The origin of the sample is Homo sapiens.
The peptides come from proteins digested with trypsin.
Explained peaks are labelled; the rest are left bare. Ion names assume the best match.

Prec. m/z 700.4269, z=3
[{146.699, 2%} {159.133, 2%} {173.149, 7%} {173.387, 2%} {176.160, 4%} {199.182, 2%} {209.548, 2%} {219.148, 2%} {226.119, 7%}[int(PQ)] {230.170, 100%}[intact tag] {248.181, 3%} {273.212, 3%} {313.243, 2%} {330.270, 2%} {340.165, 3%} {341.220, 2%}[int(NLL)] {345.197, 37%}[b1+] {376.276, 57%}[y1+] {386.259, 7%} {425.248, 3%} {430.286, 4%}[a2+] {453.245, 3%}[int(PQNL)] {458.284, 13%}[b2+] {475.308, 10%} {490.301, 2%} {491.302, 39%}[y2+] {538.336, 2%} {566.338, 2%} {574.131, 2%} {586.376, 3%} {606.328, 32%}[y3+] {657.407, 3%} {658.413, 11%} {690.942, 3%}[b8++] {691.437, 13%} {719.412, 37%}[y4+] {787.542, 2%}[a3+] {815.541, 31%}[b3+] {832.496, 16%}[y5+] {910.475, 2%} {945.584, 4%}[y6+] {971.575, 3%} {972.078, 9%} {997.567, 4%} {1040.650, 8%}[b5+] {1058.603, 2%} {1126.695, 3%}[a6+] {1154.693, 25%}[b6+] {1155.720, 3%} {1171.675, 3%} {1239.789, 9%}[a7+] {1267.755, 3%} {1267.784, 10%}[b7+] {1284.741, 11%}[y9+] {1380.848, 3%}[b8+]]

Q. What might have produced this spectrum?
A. [TMT6plex]-DLK[TMT6plex]PQNLLIDDK[TMT6plex] (confident)

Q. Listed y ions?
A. y1, y2, y3, y4, y5, y6 and y9.

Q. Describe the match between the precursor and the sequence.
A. m/z calculated: 700.4275. Resulting error: -0.8 ppm.

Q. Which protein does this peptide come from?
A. Cyclin-dependent kinase 1 (CDK1, P06493), residues 128 to 139.